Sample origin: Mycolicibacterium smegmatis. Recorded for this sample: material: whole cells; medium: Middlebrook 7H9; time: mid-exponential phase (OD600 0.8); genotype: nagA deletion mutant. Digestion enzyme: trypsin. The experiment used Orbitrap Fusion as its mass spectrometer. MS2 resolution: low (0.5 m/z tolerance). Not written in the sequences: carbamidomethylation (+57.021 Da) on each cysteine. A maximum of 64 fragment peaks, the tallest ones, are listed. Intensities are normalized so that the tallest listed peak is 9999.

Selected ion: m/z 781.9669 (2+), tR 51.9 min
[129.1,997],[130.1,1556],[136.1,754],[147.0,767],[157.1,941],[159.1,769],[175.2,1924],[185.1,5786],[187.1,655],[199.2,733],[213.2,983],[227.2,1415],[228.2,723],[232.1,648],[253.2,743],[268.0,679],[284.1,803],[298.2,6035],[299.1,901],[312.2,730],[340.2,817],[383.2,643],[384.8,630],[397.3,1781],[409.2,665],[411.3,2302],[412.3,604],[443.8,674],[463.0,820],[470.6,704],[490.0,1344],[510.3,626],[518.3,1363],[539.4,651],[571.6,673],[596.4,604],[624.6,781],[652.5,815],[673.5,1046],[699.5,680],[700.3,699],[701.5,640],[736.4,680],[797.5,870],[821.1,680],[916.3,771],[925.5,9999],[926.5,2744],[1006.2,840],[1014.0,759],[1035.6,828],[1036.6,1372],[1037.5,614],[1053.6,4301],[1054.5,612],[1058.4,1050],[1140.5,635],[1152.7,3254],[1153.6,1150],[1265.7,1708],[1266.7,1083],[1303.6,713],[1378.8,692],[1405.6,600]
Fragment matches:
y1 147.0
y6 699.5
y8 925.5
y9 1053.6
y10 1152.7
y11 1265.7
y12 1378.8
b2 185.1
b3 298.2
b4 411.3
b5 510.3
b12^2+ 652.5
y1-18 129.1
y1-17 130.1
y9-18 1035.6
y9-17 1036.6
y9-18^2+ 518.3
a2 157.1
a4 383.2
b4 M+1 412.3
y8 M+1 926.5
y9-17 M+1 1037.5
y9 M+1 1054.5
y10 M+1 1153.6
y11 M+1 1266.7
Rank 1: ALILVQPEDRPALK, probability 0.99
Precursor error: +0.0 ppm
Protein match: Small ribosomal subunit protein uS9 (rpsI, A0QSP9)
Location: 106-119
Measured neutral mass: 1561.919 Da
Order not fixed by the main ion series: A1-L2, P7-E8, D9-A12